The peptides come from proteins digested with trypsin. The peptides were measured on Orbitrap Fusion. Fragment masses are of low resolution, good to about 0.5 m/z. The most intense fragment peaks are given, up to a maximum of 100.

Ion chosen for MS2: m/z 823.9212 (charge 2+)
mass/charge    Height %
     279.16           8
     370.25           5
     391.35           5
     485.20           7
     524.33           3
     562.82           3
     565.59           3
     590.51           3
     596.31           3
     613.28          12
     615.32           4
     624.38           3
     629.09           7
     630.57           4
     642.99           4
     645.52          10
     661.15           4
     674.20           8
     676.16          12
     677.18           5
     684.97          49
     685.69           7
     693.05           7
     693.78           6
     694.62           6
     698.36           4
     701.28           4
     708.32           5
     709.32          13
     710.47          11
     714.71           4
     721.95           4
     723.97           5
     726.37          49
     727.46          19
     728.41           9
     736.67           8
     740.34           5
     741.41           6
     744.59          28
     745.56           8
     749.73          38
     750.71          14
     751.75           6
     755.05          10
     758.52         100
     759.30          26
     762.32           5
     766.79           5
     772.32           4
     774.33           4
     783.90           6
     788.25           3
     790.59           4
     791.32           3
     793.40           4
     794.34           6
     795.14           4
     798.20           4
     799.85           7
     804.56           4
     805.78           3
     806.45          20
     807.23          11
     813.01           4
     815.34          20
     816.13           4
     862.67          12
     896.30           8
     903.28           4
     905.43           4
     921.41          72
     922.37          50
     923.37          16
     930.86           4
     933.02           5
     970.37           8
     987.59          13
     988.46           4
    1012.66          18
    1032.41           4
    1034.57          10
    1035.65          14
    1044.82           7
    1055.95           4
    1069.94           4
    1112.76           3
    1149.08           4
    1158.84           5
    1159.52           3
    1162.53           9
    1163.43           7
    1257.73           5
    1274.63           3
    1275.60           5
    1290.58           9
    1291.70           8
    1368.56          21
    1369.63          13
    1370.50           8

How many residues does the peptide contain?
Its length is 13 residues.

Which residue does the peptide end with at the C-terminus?
Leucine or isoleucine (L/I).

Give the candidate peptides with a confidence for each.
1. DLQQQLPFHNFFL (0.99)

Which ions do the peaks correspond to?
y2 at 279.16, b4 at 485.20, b5-NH3 at 596.31, b5 at 613.28, b11++ at 684.97, a6 at 698.36, b6-H2O at 708.32, b6-NH3 at 709.32, b6 at 726.37, b6 isotope at 727.46, b12++ at 758.52, b7-NH3 or y6-H2O at 806.45, y7 at 921.41, y7 isotope at 922.37, b8 at 970.37, y8 at 1034.57, y9 at 1162.53, y9 isotope at 1163.43, y10 at 1290.58, y10 isotope at 1291.70, b11 at 1368.56, b11 isotope at 1369.63

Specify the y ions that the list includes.
y2, y7, y8, y9 and y10.

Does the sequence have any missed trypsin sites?
No missed cleavages.